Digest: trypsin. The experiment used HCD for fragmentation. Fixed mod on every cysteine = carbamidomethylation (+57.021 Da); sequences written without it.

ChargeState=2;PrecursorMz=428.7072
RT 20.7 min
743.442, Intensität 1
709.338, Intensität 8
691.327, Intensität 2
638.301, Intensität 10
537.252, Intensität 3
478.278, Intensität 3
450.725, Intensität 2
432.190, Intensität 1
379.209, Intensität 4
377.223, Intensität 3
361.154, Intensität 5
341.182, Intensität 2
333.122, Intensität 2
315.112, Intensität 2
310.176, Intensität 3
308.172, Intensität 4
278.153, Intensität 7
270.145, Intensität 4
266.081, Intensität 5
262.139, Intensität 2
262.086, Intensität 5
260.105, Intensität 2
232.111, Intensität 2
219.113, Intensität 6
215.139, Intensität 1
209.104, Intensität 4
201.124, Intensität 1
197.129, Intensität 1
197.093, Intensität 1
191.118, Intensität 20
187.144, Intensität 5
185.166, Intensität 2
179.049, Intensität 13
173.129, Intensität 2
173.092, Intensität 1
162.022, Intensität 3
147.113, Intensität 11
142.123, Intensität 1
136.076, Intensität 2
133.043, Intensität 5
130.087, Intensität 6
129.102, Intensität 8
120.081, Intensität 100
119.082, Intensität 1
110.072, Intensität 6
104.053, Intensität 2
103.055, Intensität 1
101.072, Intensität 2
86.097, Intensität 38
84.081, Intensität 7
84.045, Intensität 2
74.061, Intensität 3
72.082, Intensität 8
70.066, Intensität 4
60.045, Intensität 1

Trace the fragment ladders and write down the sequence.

Precursor m/z 428.7072, charge 2+, neutral mass 855.400 Da.

y ladder (C-terminus first), start = water + proton (19.018):
y1 147.113: +128.095 = K
y2 278.153: +131.040 = M
y3 377.223: +99.070 = V
y4 537.252: +160.029 = C(+57.02)
y5 638.301: +101.049 = T
y6 709.338: +71.037 = A
Taking the last y ion from MH+ leaves 147.07 = F

matched_peptide = FATCVMK; calculated_mass = 855.398 Da.

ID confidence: high, 99%
Peak annotations: 72.082 imm. V, 74.061 imm. T, 84.081 imm. K-NH3, 104.053 imm. M, 120.081 imm. F, 129.102 y1-H2O, 130.087 y1-NH3, 133.043 imm. C(cam), 147.113 y1, 173.092 internal-AT, 191.118 a2, 219.113 b2, 232.111 internal-CV-CO, 260.105 internal-CV, 262.086 internal-TC, 278.153 y2, 315.112 internal-ATC-H2O, 333.122 internal-ATC, 361.154 internal-TCV, 377.223 y3, 432.190 internal-ATCV, 537.252 y4, 638.301 y5, 691.327 y6-H2O, 709.338 y6